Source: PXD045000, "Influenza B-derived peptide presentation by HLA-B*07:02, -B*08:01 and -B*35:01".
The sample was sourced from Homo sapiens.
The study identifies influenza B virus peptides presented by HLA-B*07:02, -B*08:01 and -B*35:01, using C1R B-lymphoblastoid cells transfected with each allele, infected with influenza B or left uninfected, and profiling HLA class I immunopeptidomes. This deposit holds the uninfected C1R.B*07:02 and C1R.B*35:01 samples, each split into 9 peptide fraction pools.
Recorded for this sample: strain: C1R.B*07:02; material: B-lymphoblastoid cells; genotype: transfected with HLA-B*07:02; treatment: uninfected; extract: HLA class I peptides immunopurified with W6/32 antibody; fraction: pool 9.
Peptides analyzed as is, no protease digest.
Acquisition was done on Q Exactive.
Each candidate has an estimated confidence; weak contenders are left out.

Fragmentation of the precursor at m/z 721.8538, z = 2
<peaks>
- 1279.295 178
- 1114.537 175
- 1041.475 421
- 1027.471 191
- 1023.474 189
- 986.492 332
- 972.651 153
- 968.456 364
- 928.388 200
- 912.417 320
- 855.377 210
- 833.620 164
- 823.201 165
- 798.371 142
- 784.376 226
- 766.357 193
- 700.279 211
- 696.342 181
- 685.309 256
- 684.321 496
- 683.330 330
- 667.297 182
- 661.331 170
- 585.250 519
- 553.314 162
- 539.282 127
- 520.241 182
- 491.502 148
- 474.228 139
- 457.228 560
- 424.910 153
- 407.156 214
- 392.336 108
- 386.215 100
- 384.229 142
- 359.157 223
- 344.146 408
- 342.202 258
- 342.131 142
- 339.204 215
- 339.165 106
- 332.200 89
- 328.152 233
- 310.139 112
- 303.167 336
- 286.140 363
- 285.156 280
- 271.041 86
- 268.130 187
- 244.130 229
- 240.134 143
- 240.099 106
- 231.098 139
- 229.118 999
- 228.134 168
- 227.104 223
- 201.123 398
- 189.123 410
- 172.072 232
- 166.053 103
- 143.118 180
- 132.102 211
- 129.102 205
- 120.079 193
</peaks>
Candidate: IDLDPETEQVNGL - secure, 99%
Modified residues: none
Theoretical neutral mass: 1441.6937 Da
Explained intensity: 53%
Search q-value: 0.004
Protein match: C-1-tetrahydrofolate synthase, cytoplasmic (MTHFD1, P11586)
Neutral mass: 1441.693 Da
Order not fixed by the main ion series: I1-D2, P5-E6, E8-Q9
Assignments:
<peaks>
- 1279.295 178 [unassigned]
- 1114.537 175 [unassigned]
- 1041.475 421 [b9]
- 1027.471 191 [unassigned]
- 1023.474 189 [b9-H2O]
- 986.492 332 [y9]
- 972.651 153 [unassigned]
- 968.456 364 [y9-H2O]
- 928.388 200 [unassigned]
- 912.417 320 [unassigned]
- 855.377 210 [unassigned]
- 833.620 164 [unassigned]
- 823.201 165 [unassigned]
- 798.371 142 [unassigned]
- 784.376 226 [b7]
- 766.357 193 [b7-H2O]
- 700.279 211 [unassigned]
- 696.342 181 [unassigned]
- 685.309 256 [unassigned]
- 684.321 496 [PETEQV internal]
- 683.330 330 [b6]
- 667.297 182 [unassigned]
- 661.331 170 [unassigned]
- 585.250 519 [PETEQ internal]
- 553.314 162 [unassigned]
- 539.282 127 [unassigned]
- 520.241 182 [unassigned]
- 491.502 148 [unassigned]
- 474.228 139 [unassigned]
- 457.228 560 [b4]
- 424.910 153 [unassigned]
- 407.156 214 [unassigned]
- 392.336 108 [unassigned]
- 386.215 100 [unassigned]
- 384.229 142 [unassigned]
- 359.157 223 [TEQ internal]
- 344.146 408 [DLD internal]
- 342.202 258 [b3]
- 342.131 142 [DPE internal]
- 339.204 215 [unassigned]
- 339.165 106 [unassigned]
- 332.200 89 [unassigned]
- 328.152 233 [PET internal]
- 310.139 112 [PET-H2O internal]
- 303.167 336 [y3]
- 286.140 363 [y3-NH3]
- 285.156 280 [y3-H2O]
- 271.041 86 [unassigned]
- 268.130 187 [unassigned]
- 244.130 229 [unassigned]
- 240.134 143 [unassigned]
- 240.099 106 [unassigned]
- 231.098 139 [unassigned]
- 229.118 999 [b2]
- 228.134 168 [unassigned]
- 227.104 223 [unassigned]
- 201.123 398 [a2]
- 189.123 410 [y2]
- 172.072 232 [unassigned]
- 166.053 103 [unassigned]
- 143.118 180 [unassigned]
- 132.102 211 [y1]
- 129.102 205 [unassigned]
- 120.079 193 [unassigned]
</peaks>